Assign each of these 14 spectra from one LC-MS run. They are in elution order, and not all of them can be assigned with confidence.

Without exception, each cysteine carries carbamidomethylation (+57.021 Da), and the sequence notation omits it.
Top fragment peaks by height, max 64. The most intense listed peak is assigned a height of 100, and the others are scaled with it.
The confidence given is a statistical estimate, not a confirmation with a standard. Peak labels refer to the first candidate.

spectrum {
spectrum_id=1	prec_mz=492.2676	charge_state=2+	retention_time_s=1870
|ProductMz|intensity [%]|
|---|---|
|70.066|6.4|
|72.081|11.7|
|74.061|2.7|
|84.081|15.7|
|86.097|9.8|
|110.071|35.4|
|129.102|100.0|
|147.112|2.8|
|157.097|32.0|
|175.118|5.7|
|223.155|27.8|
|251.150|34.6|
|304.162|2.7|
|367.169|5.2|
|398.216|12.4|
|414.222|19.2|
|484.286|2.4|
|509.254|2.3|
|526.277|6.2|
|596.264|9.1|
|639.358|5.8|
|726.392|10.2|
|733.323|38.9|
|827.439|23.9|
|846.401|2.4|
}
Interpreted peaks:
y1 +K 147.11
y4 +GHG 398.22
y5 +Q 526.28
y6 +I 639.36
y7 +S 726.39
y8 +T 827.44
y8++ 414.22
b2 +GV 157.10
y5-NH3 509.25
a2 129.10
V immonium 72.08
T immonium 74.06
K-NH3 immonium 84.08
L/I immonium 86.10
H immonium 110.07
Leading candidate: GVTSIQGHGK (confidence 0.99)

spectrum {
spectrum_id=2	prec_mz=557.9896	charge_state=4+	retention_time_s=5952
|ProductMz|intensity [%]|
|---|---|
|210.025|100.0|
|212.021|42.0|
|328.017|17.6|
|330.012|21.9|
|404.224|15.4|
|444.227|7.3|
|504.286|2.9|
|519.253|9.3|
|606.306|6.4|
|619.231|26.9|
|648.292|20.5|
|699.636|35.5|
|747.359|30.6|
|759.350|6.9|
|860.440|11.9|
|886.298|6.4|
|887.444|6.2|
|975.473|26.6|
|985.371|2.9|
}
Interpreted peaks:
y3 +TQR 404.22
y4 +D 519.25
y5 +E 648.29
y6 +V 747.36
y7 +I 860.44
y8 +D 975.47
y10++ +VH 606.31
y18+++ 699.64
Leading candidate: MGGTHEECDVHDIVEDTQR at M+1 (confidence 0.90)

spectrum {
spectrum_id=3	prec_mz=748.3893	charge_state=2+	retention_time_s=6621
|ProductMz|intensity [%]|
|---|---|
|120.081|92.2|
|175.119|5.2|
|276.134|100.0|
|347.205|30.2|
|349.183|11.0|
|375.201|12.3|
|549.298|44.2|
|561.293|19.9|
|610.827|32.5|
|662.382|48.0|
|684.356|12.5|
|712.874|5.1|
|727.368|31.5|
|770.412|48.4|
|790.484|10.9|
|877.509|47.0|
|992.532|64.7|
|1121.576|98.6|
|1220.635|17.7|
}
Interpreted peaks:
y1 +R 175.12
y3 +SS 349.18
y5 +SL 549.30
y6 +L 662.38
y7 +K 790.48
y8 +S 877.51
y9 +D 992.53
y10 +E 1121.58
y10++ 561.29
y11 +V 1220.64
y11++ 610.83
y12++ +F 684.36
y13++ +G 712.87
b3 +AGF 276.13
b4 +V 375.20
a4 347.21
F immonium 120.08
Leading candidate: AGFVEDSKLSLSSR (confidence 0.99)

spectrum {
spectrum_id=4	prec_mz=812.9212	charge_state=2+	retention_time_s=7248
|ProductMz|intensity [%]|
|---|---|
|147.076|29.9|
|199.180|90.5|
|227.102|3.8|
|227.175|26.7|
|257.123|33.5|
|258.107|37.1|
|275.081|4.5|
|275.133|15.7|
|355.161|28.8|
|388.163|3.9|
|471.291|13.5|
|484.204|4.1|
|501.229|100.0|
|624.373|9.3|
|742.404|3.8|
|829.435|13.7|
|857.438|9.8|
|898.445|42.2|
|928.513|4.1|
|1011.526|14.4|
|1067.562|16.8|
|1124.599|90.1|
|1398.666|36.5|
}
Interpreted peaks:
y1 +Q 147.08
y2 +Q 275.13
y4 +PQ[Deamidated] 501.23
y6 +KL 742.40
y7 +D 857.44
y9 +PI 1067.56
y13 1398.67
b2 +II 227.18
b10 1011.53
b11 +L 1124.60
y2-H2O 257.12
y2-NH3 258.11
y4-NH3 484.20
a2 199.18
int PQ[Deamidated] 227.10
int GGC 275.08
int PQ[Deamidated]Q 355.16
int IGGC 388.16
Leading candidate: IIGGCGPIDKLPQ[Deamidated]QQ (confidence 0.98)

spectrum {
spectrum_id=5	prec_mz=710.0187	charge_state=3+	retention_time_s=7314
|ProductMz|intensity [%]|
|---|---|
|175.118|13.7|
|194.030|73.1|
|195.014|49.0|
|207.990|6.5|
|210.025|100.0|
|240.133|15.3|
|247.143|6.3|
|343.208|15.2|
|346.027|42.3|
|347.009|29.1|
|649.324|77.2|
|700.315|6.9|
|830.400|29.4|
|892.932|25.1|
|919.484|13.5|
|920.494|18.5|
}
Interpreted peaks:
y1 +R 175.12
y3 +AP 343.21
y8 830.40
b12++ 649.32
b17++ 892.93
Leading candidate: GRDEAARELLADTEGAEAPR at M+1 (confidence 0.60)

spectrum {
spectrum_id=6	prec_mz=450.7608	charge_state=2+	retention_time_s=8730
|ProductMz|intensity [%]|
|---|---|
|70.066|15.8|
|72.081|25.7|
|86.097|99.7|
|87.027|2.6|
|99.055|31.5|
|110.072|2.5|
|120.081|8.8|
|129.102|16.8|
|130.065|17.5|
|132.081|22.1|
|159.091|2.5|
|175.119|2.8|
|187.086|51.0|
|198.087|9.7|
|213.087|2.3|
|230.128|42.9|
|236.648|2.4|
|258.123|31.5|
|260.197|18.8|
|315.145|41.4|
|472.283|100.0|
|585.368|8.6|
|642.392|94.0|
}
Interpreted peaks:
y1 +R 175.12
y4 +PIS 472.28
y4++ 236.65
y5 +L 585.37
y6 +G 642.39
b2 +AW 258.12
b3 +G 315.15
a2 230.13
P immonium 70.07
L/I immonium 86.10
W immonium 159.09
Leading candidate: AWGLPISR at M+1 (confidence 0.95)

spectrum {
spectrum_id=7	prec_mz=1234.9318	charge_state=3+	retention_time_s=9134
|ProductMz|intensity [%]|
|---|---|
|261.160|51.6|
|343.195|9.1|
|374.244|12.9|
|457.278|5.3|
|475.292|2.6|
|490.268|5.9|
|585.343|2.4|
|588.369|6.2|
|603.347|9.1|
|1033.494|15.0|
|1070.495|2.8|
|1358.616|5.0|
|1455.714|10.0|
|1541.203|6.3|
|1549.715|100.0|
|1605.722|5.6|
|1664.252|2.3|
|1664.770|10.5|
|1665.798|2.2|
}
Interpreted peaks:
y6 588.37
y14 1455.71
y28++ 1549.72
y30++ +TQ 1664.25
b2 +IF 261.16
b3 +I 374.24
b4 +T 475.29
b5 +Q 603.35
y7-H2O++ 343.20
y28-NH3++ 1541.20
b4-H2O 457.28
b5-H2O 585.34
Leading candidate: IFITQPGTQYAETCIAYCKPGEEKPDDTAVGLK at M+2 (confidence 0.60)

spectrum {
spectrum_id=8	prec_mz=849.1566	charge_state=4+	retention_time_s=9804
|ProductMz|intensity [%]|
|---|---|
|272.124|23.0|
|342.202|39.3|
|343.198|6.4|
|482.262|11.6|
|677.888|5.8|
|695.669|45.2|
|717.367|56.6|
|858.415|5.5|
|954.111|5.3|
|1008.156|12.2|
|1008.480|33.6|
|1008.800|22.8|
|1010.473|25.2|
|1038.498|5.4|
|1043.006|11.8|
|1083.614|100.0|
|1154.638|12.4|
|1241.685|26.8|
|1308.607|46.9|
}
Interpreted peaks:
y8 1010.47
y17++ 1043.01
y17+++ 695.67
y25+++ 1008.16
b3 +VDG 272.12
b12 1308.61
int EVL 342.20
Leading candidate: VDGVYTADPFKDPHAEKFDHLTYDEVLDR at M+1 (confidence 0.60)

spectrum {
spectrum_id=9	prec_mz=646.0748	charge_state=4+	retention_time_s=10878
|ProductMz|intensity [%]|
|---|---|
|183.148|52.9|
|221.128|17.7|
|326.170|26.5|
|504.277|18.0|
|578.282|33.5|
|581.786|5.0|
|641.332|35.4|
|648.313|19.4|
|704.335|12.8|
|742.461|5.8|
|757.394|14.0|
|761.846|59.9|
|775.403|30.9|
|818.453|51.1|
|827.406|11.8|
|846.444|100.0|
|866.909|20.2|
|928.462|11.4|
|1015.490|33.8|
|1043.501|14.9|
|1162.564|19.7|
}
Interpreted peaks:
y4 504.28
y5 +H 641.33
y6 +W 827.41
y7 +T 928.46
y8 +S 1015.49
y9 +F 1162.56
y9++ 581.79
y12++ +SSA 704.34
y13++ +D 761.85
y15++ +PI 866.91
y15+++ 578.28
b7 775.40
b8 +A 846.44
b7-H2O 757.39
a8 818.45
int PID 326.17
Leading candidate: AFREALSAPIDSSAFSTWHELSR at M+3 (confidence 0.90)

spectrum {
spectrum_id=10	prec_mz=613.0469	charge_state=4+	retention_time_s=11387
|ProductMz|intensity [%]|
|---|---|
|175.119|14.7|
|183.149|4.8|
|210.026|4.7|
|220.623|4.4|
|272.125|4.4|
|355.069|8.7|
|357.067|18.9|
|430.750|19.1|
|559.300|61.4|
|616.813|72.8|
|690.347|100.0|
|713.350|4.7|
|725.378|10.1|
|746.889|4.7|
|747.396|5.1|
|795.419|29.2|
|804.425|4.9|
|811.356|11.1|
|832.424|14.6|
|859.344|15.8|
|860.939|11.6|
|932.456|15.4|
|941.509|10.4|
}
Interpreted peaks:
y1 +R 175.12
y7++ 430.75
y10++ +AAD 559.30
y11++ +D 616.81
y12++ +F 690.35
y13++ +L 746.89
y14++ +P 795.42
b7 859.34
y13++ M+1 747.40
Leading candidate: DNQEDKEPLFDAADTLRDSLR at M+1 (confidence 0.90)

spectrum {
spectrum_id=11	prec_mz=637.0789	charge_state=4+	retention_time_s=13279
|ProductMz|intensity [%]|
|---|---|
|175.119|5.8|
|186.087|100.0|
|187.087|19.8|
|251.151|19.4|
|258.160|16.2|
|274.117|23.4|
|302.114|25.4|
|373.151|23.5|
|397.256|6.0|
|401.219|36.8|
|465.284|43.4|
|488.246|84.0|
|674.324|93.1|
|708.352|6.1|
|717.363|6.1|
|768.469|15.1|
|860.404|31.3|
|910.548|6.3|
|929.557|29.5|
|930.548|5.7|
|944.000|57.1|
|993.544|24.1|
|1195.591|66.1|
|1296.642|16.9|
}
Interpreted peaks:
y3 +HLK 397.26
y10 1195.59
y11 +T 1296.64
y12++ +H 717.36
y16++ 944.00
y17++ +V 993.54
b2 +GQ 186.09
y12-H2O++ 708.35
int ADW 373.15
int LLHT 465.28
Leading candidate: GQADWVNLLLHTPESDELQHLK at M+2 (confidence 0.90)

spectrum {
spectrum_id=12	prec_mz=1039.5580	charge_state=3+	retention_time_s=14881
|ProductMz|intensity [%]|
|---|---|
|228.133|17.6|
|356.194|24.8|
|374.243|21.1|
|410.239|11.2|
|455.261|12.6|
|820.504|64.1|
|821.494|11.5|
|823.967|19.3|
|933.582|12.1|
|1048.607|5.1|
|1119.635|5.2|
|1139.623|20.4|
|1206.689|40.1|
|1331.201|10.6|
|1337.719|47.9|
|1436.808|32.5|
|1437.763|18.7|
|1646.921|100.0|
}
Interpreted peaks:
y4 374.24
y8 820.50
y9 +L 933.58
y10 +D 1048.61
y11 +A 1119.64
y12 +S 1206.69
y13 +M 1337.72
y14 +V 1436.81
y16 +PI 1646.92
y16++ 823.97
y26++ 1331.20
b3 +GGL 228.13
b4 +Q 356.19
b5 +V 455.26
Leading candidate: GGLQVGDVILSMNGQPIVMSADLPHLVGGLK at M+1 (confidence 0.85)

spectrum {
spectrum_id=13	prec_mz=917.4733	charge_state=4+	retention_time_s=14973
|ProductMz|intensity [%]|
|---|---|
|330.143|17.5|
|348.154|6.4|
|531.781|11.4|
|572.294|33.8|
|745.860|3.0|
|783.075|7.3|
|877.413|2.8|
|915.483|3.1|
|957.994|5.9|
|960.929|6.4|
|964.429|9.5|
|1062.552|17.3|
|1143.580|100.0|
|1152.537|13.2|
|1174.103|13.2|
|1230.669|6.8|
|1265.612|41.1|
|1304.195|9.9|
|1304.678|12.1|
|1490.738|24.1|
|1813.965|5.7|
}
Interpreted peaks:
y9 915.48
y11 +PM 1143.58
y11++ 572.29
b10 1152.54
b11 +L 1265.61
b13 +PQ 1490.74
b13++ 745.86
b16 +PLI 1813.97
b17++ +T 957.99
int PYS-H2O 330.14
int PYS 348.15
Leading candidate: LLADCEAHIELPQPLITPYSM[Oxidation]LPMDVQGALANK at M+2 (confidence 0.60)

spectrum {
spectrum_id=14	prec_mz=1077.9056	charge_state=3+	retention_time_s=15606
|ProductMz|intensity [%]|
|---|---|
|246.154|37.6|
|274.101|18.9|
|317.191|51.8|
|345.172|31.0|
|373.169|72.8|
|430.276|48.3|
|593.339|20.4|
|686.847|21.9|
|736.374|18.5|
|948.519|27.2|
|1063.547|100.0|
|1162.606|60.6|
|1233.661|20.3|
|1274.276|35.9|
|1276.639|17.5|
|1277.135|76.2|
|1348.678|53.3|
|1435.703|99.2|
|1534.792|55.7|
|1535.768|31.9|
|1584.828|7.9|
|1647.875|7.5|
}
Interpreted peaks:
y2 +AR 246.15
y3 +A 317.19
y4 +L 430.28
y5 +Y 593.34
y8 +QNL 948.52
y9 +D 1063.55
y10 +V 1162.61
y11 +A 1233.66
y12 +D 1348.68
y13 +S 1435.70
y14 +V 1534.79
y15 +I 1647.88
b13++ 686.85
b14++ +V 736.37
b15 +L 1584.83
int SDA 274.10
int GLSD 373.17
Leading candidate: DLLNKLN[Deamidated]GMGLSDVLIVSDAVDQNLYLAAR (confidence 0.70); else DLLN[Deamidated]KLNGMGLSDVLIVSDAVDQNLYLAAR (confidence 0.15)
The doubt is over which residue is modified.

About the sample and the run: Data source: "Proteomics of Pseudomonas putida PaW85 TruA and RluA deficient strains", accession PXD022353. Species sampled: Pseudomonas putida KT2440. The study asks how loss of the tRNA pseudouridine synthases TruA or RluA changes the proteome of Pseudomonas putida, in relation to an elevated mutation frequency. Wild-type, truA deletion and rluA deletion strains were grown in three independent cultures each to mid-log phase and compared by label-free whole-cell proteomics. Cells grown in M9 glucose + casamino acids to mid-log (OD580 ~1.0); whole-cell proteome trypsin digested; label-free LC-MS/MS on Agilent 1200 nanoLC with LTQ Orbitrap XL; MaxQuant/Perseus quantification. The sample: strain: PaW85 (KT2440 isogenic); material: whole cells; genotype: truA deletion; medium: M9 glucose + casamino acids; time: mid-log phase. Proteins were digested with trypsin. Acquired on LTQ Orbitrap XL.